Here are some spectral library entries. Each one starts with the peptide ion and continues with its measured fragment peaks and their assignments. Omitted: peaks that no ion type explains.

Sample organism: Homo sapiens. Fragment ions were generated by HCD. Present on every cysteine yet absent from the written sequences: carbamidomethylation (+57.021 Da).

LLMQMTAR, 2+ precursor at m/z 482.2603
• 158.0930, 2 (y1-NH3)
• 175.1196, 10 (y1)
• 199.1812, 50 (a2)
• 217.1375, 4 (int. LM-CO)
• 227.1760, 24 (b2)
• 245.1323, 1 (int. LM)
• 246.1557, 3 (y2)
• 260.1074, 9 (int. MQ)
• 294.6502, 3 (y5-H2O++)
• 329.1939, 1 (y3-H2O)
• 347.2045, 8 (y3)
• 360.6630, 3 (y6-NH3++)
• 369.1778, 4 (y6++)
• 461.2193, 3 (y4-NH3)
• 478.2458, 25 (y4)
• 588.2913, 3 (y5-H2O)
• 589.2793, 8 (y5-NH3)
• 606.3048, 40 (y5)
• 720.3220, 3 (y6-NH3)
• 737.3455, 100 (y6)
• 850.4299, 18 (y7)
Reliability: almost certain, 99%

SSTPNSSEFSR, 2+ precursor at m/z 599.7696
• 147.0760, 2 (a2)
• 157.0609, 3 (b2-H2O)
• 175.0711, 8 (b2)
• 175.1186, 2 (y1)
• 258.1082, 27 (b3-H2O)
• 262.1508, 3 (y2)
• 299.1354, 2 (int. PNS)
• 409.2185, 7 (y3)
• 453.2067, 8 (y8-H2O++)
• 453.7025, 12 (y8-NH3++)
• 462.2137, 93 (y8++)
• 503.7324, 51 (y9-H2O++)
• 512.7368, 19 (y9++)
• 538.2597, 10 (y4)
• 625.2916, 11 (y5)
• 712.3250, 40 (y6)
• 809.3390, 3 (y7-NH3)
• 826.3675, 32 (y7)
• 906.3931, 3 (y8-NH3)
• 923.4201, 100 (y8)
• 1024.4767, 3 (y9)
Reliability: almost certain, 99%

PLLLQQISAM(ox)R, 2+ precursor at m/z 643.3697
• 158.0929, 2 (y1-NH3)
• 173.1289, 6 (int. IS-CO)
• 175.1200, 12 (y1)
• 183.1502, 68 (a2)
• 199.1817, 10 (int. LL-CO)
• 201.1240, 6 (int. IS)
• 211.1451, 100 (b2)
• 227.1761, 6 (int. LL)
• 242.1503, 6 (int. LQ)
• 322.1539, 2 (y2)
• 324.2296, 76 (b3)
• 393.1939, 4 (y3)
• 409.3193, 12 (a4)
• 437.3139, 18 (b4)
• 480.2263, 24 (y4)
• 529.3106, 12 (y5-CH4SO)
• 565.3748, 7 (b5)
• 593.3114, 18 (y5)
• 611.3748, 17 (precursor-CH4SO++)
• 634.8550, 5 (precursor-NH3++)
• 657.3721, 22 (y6-CH4SO)
• 704.3500, 4 (y6-NH3)
• 721.3696, 32 (y6)
• 785.4295, 46 (y7-CH4SO)
• 806.5246, 3 (b7)
• 831.4136, 6 (y7-H2O)
• 832.4060, 10 (y7-NH3)
• 849.4270, 67 (y7)
• 898.5148, 35 (y8-CH4SO)
• 945.4833, 4 (y8-NH3)
• 962.5135, 43 (y8)
• 1011.6011, 30 (y9-CH4SO)
• 1058.5753, 5 (y9-NH3)
• 1075.6005, 32 (y9)
• 1124.6873, 6 (y10-CH4SO)
• 1188.6782, 4 (y10)
Reliability: almost certain, 99%